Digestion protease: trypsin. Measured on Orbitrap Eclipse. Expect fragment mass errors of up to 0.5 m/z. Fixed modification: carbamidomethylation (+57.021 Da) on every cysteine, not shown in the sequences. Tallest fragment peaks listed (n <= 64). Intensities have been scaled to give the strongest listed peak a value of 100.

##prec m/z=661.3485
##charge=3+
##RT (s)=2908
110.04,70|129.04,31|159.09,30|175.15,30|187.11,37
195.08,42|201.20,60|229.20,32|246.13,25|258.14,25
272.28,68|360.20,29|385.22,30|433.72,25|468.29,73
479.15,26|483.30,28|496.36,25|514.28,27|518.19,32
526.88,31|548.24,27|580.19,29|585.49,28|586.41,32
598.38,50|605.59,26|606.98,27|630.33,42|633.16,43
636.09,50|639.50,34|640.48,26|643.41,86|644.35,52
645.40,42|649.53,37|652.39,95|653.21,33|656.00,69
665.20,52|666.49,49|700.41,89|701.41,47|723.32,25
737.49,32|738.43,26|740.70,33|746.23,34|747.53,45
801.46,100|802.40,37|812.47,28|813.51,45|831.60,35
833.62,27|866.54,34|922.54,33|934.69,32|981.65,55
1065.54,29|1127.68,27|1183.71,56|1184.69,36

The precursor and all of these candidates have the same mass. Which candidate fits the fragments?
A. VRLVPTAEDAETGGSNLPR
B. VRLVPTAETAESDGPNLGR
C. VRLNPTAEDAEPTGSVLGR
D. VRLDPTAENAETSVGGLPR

A, which is VRLVPTAEDAETGGSNLPR.

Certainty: 99%
Fragment ions:
  175.15 y1+ +R
  272.28 y2+ +P
  385.22 y3+ +L
  586.41 y5+ +SN
  643.41 y6+ +G
  700.41 y7+ +G
  801.46 y8+ +T
  468.29 b4+
  666.49 b6+ +PT
  737.49 b7+ +A
  866.54 b8+ +E
  433.72 b8++
  981.65 b9+ +D
  526.88 b10++ +A
  701.41 y7+ isotope
  802.40 y8+ isotope